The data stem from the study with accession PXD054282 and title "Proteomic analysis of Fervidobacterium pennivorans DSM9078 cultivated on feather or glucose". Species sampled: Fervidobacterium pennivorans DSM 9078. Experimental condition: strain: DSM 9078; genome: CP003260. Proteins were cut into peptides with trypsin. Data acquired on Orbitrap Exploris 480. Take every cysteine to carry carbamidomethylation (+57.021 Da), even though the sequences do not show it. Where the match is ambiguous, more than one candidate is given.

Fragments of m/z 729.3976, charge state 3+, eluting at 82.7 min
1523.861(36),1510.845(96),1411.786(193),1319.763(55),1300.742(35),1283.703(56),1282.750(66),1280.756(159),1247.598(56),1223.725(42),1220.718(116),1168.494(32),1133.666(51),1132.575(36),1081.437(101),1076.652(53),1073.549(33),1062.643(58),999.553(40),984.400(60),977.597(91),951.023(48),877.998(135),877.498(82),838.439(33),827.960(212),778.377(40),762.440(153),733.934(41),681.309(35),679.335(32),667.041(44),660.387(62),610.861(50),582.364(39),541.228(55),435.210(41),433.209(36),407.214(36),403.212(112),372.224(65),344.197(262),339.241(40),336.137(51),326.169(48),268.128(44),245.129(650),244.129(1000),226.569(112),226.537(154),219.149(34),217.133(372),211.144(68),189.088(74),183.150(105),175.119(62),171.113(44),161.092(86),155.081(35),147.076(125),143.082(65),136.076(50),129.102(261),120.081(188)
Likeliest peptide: STPFVMGFVSAGGRPLPLKPQ, 0.99
Mods: none
Elemental formula: C101H160N26O26S
Monoisotopic mass: 2185.1718 Da
Precursor error: -0.4 ppm
Matched intensity: 47%
Backbone bonds with an ion: 14 of 20
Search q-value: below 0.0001
Protein match: Transcription termination/antitermination protein NusG (nusG, H9UCM8)
Species: Fervidobacterium pennivorans
Residues whose order the peaks leave open: S1-T2, G12-L16, P17-L18
Ions assigned: 244.129 y2, 344.197 int. PFV, 827.960 y16^2+, 120.081 imm F, 762.440 y15^2+, 877.998 y17^2+ 13C, 147.076 y1, 1220.718 y12, 161.092 a2, 877.498 y17^2+, 189.088 b2, 372.224 y3, 660.387 y13^2+, 1062.643 y10, 1319.763 y13, 1133.666 y11, 336.137 int. MGF, 610.861 y12^2+, 951.023 y18^2+, 268.128 b3-18, 435.210 int. FVMG, 733.934 y14^2+, 999.553 y19^2+, 339.241 int. PLK, 582.364 y5, 1523.861 y15, 433.209 b4